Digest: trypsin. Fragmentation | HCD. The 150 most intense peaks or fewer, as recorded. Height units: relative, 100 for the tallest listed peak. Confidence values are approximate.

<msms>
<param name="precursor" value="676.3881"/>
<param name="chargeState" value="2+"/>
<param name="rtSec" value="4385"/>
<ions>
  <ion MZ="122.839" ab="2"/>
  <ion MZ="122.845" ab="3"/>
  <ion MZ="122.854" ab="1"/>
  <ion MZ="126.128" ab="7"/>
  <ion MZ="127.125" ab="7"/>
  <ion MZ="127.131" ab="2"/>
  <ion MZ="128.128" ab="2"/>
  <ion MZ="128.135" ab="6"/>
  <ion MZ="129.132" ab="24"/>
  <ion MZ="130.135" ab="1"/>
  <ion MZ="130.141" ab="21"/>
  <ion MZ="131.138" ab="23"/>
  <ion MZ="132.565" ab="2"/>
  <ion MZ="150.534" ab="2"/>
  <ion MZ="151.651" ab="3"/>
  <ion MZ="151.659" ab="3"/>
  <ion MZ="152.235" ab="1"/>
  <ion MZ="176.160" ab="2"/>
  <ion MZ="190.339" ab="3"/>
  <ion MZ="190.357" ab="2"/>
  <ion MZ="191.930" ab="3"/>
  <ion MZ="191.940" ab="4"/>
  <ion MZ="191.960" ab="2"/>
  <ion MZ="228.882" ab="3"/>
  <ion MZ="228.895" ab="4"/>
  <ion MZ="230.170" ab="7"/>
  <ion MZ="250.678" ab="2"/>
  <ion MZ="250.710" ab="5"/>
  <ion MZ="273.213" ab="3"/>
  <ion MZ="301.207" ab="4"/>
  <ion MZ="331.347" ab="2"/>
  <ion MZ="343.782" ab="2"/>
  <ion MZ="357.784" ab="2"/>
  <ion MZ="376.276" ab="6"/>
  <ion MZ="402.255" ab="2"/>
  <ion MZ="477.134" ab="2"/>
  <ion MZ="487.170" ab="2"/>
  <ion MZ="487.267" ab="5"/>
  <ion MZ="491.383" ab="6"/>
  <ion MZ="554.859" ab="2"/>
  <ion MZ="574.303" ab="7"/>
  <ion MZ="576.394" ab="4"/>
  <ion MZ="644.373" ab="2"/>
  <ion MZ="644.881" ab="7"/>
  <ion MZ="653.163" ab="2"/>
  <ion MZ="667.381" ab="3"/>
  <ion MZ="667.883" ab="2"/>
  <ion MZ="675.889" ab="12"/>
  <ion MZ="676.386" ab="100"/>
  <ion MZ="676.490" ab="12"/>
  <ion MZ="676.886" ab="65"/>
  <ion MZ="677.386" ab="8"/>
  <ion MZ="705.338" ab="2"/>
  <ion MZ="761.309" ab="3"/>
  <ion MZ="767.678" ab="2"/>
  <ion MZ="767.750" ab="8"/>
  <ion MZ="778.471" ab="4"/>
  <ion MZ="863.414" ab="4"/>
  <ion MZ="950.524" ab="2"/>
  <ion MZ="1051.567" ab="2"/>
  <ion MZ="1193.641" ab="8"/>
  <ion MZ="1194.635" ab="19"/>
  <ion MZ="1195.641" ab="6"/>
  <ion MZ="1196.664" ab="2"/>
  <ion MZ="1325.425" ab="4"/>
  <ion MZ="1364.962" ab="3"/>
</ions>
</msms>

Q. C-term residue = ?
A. Lysine (K).

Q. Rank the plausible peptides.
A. [TMT6plex]-ATGDMASLK[TMT6plex]
Confidence: 99%

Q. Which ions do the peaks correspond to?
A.
reporter	126.13
reporter	127.13
reporter	127.13
reporter	128.13
reporter	128.14
reporter	129.13
reporter	130.14
reporter	130.14
reporter	131.14
tag ion	230.17
a1+	273.21
b1+	301.21
y1+	376.28
b2+	402.26
b4+	574.30
y3+	576.39
prec-H2O++	667.38
prec-H2O++ iso1	667.88
prec++	676.39
prec++ iso1	676.89
prec++ iso2	677.39
b5+	705.34
y5+	778.47
b7+	863.41
y7+	950.52
y8+	1051.57

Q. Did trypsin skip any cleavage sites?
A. None.

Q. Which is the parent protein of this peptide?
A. Multidrug ABC transporter ATP-binding protein (BWR10_08415, A0AAX0K0U1), residues 213 to 221; it is shared, with other genes numbering 3.